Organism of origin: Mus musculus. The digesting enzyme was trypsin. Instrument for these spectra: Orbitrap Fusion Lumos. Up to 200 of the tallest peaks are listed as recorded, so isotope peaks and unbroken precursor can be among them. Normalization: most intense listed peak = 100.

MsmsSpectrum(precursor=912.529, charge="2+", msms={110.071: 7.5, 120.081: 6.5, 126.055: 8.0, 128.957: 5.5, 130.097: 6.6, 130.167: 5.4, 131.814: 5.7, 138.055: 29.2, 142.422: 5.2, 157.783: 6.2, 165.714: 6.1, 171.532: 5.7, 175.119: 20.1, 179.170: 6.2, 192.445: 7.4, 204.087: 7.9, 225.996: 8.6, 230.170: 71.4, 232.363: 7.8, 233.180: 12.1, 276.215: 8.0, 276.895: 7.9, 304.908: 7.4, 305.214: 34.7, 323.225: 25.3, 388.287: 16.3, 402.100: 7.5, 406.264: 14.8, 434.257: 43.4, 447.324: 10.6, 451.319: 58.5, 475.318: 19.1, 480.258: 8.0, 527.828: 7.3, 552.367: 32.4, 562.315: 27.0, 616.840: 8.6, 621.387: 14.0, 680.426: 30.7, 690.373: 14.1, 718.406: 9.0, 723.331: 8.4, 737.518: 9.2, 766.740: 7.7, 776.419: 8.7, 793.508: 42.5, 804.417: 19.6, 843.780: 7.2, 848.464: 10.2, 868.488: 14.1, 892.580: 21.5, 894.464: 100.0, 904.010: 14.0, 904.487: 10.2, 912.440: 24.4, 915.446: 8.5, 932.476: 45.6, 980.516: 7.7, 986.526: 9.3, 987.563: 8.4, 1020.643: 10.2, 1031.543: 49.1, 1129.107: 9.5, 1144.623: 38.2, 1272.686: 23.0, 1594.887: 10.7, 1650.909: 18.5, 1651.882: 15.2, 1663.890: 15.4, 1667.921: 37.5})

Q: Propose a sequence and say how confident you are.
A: (+304.21)-EQQNQVLQTK(+304.21), probability 99%

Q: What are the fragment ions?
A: y1 (451.319), b6 (1031.543), b5 (932.476), b1 (434.257), y4 (793.508), b7 (1144.623), tag ion (305.214), y2 (552.367), y3 (680.426), b2 (562.315), b8 (1272.686), y5 (892.580), b4 (804.417), a1 (406.264), b3 (690.373), prec-NH3++ (904.010), y6 (1020.643), a4 (776.419), b5-NH3 (915.446)

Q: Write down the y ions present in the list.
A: y1, y2, y3, y4, y5 and y6.

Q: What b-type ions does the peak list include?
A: b1, b2, b3, b4, b5, b6, b7 and b8.